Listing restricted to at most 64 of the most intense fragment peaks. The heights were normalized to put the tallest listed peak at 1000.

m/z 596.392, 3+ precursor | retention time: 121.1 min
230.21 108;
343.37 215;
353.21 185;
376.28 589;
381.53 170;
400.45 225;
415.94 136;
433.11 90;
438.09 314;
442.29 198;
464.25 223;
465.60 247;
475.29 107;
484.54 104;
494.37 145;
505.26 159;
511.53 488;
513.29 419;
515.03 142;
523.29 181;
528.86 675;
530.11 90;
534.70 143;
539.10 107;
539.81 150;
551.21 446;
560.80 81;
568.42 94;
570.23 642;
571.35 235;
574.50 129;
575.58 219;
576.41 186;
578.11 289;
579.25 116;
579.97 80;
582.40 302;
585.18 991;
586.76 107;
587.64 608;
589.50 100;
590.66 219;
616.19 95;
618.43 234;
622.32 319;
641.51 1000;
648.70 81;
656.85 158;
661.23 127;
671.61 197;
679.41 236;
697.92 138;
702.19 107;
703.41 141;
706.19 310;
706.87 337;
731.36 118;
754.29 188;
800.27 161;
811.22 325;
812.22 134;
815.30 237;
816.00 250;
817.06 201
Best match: (tmt)-K(tmt)VLQEILEK(tmt)
Assignment confidence: confident
Not ruled out: none found
Elemental formula: C74[13C]12H150N15[15N]3O21 | Matched intensity: 31% | Cleavages seen: 8 of 8 | Source protein: YEATS domain-containing protein 2 (YEATS2, Q9ULM3) | Position in protein: 1203-1211 | Taxon: Homo sapiens | Observed mass: 1786.154 Da | Order not fixed by the main ion series: none
Fragment annotation:
230.21 108 (none);
343.37 215 (none);
353.21 185 (none);
376.28 589 (y(1));
381.53 170 (none);
400.45 225 (b(3)^2);
415.94 136 (none);
433.11 90 (none);
438.09 314 (none);
442.29 198 (none);
464.25 223 (b(4)^2);
465.60 247 (none);
475.29 107 (none);
484.54 104 (none);
494.37 145 (none);
505.26 159 (y(2));
511.53 488 (none);
513.29 419 (none);
515.03 142 (none);
523.29 181 (none);
528.86 675 (b(5)^2);
530.11 90 (none);
534.70 143 (none);
539.10 107 (none);
539.81 150 (none);
551.21 446 (y(7)^2);
560.80 81 (none);
568.42 94 (none);
570.23 642 (none);
571.35 235 (none);
574.50 129 (none);
575.58 219 (none);
576.41 186 (none);
578.11 289 (none);
579.25 116 (none);
579.97 80 (none);
582.40 302 (none);
585.18 991 (b(6)^2);
586.76 107 (none);
587.64 608 (b(1));
589.50 100 (none);
590.66 219 (precursor-H2O^3);
616.19 95 (none);
618.43 234 (y(3));
622.32 319 (none);
641.51 1000 (none);
648.70 81 (none);
656.85 158 (none);
661.23 127 (none);
671.61 197 (none);
679.41 236 (none);
697.92 138 (none);
702.19 107 (none);
703.41 141 (none);
706.19 310 (none);
706.87 337 (b(8)^2);
731.36 118 (y(4));
754.29 188 (none);
800.27 161 (none);
811.22 325 (none);
812.22 134 (none);
815.30 237 (none);
816.00 250 (none);
817.06 201 (none)

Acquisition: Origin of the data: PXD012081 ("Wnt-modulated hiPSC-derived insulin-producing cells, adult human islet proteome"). Species: Homo sapiens. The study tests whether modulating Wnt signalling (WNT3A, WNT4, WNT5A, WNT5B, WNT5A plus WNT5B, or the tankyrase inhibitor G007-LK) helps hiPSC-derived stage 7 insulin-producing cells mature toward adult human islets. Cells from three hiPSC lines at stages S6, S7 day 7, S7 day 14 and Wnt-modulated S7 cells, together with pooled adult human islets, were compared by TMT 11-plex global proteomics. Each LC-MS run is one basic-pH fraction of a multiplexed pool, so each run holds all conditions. Recorded for this sample: run type: fraction series; material: hiPSC-derived pancreatic endocrine cells and adult pancreatic islets (mixed in TMT pool); extract: basic pH reversed-phase peptide fraction. The digest was prepared with trypsin. Fragmentation: CID; instrument: Orbitrap Fusion. Fragment m/z values are accurate only to about 0.5.